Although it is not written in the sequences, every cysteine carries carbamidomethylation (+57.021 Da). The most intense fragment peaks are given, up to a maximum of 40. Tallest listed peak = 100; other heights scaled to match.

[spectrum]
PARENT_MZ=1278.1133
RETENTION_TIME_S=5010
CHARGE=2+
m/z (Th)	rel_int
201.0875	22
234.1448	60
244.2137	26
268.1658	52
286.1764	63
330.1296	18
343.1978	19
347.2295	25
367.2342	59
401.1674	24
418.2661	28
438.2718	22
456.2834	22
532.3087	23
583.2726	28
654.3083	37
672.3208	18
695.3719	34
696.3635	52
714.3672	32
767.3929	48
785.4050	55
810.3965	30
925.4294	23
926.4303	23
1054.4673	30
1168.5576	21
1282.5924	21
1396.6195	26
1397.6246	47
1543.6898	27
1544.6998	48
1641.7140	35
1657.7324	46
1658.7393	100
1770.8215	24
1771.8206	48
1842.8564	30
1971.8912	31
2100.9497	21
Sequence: AITVAEEAINFDNLEDDYNAISK
Confidence: high, 99%
Mods: none; Chemical formula: C111H171N27O42; Theoretical neutral mass: 2554.2075 Da; Mass error: +1.8 ppm; Neutral mass: 2554.212 Da; Residues the ladder does not order: A1-T3, V4-A5, D12-L14, S22-K23
Peak identities: 234.1448 y2; 347.2295 y3; 418.2661 y4; 532.3087 y5; 695.3719 y6; 810.3965 y7; 925.4294 y8; 1054.4673 y9; 1396.6195 y12; 1543.6898 y13; 1657.7324 y14; 1770.8215 y15; 286.1764 b3; 456.2834 b5; 714.3672 b7; 785.4050 b8; 268.1658 b3-H2O; 367.2342 b4-H2O; 438.2718 b5-H2O; 767.3929 b8-H2O; 201.0875 int AE; 330.1296 int AEE; 401.1674 int AEEA; 926.4303 y8 13C; 1544.6998 y13 13C; 1771.8206 y15 13C

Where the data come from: Species sampled: Entamoeba histolytica HM-1:IMSS. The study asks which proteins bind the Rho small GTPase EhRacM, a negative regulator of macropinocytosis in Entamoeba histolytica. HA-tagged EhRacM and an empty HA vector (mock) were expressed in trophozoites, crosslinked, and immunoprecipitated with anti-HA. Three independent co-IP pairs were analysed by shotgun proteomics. Conditions of this sample: strain: HM-1:IMSS; material: trophozoites; genotype: HA-EhRacM overexpression; treatment: DSP crosslinking; medium: BIS medium; extract: anti-HA co-immunoprecipitation eluate. The protease here was trypsin. MS used: Orbitrap Fusion Lumos.